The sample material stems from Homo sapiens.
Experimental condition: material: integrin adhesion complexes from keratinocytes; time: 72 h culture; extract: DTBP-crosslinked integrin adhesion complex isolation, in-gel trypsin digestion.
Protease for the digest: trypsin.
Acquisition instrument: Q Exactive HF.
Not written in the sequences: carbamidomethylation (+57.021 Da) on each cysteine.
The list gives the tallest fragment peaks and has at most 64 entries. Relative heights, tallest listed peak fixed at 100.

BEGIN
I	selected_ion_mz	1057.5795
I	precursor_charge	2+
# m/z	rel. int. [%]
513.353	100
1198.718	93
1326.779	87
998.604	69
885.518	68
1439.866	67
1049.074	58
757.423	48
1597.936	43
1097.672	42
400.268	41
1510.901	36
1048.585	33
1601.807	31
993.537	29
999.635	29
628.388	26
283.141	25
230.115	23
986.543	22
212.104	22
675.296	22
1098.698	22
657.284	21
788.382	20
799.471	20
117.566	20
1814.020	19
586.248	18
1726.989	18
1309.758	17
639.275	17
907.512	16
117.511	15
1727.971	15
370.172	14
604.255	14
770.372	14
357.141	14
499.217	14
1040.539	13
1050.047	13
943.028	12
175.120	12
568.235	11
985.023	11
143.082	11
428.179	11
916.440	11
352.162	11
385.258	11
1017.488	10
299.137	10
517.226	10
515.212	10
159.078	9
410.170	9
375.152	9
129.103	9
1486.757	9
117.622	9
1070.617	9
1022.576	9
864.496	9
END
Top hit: AASASESALQTVIKEDLPRK (99%)
Modified residues: none; Chemical formula: C90H156N26O32; Monoisotopic mass: 2113.1379 Da; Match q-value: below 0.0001; Protein match: Laminin subunit alpha-3 (LAMA3, Q16787); Protein's organism: Homo sapiens; Measured neutral mass: 2113.144 Da
Fragment annotation:
* 400.268 = y3+ +PRK
* 513.353 = y4+ +L
* 757.423 = y6+ +ED
* 885.518 = y7+ +K
* 998.604 = y8+ +I
* 1097.672 = y9+ +V
* 1198.718 = y10+ +T
* 1326.779 = y11+ +Q
* 1439.866 = y12+ +L
* 1510.901 = y13+ +A
* 1597.936 = y14+ +S
* 799.471 = y14++
* 1726.989 = y15+ +E
* 1814.020 = y16+ +S
* 907.512 = y16++
* 943.028 = y17++ +A
* 986.543 = y18++ +S
* 143.082 = b2+ +AA
* 230.115 = b3+ +S
* 517.226 = b6+ +ASE
* 604.255 = b7+ +S
* 675.296 = b8+ +A
* 788.382 = b9+ +L
* 916.440 = b10+ +Q
* 1017.488 = b11+ +T
* 1601.807 = b16+
* 129.103 = y1-H2O+
* 1309.758 = y11-NH3+
* 212.104 = b3-H2O+
* 283.141 = b4-H2O+
* 370.172 = b5-H2O+
* 499.217 = b6-H2O+
* 586.248 = b7-H2O+
* 657.284 = b8-H2O+
* 770.372 = b9-H2O+
* 1048.585 = precursor-H2O++
* 1049.074 = precursor-NH3++
* 159.078 = int(AS)
* 375.152 = int(SASE)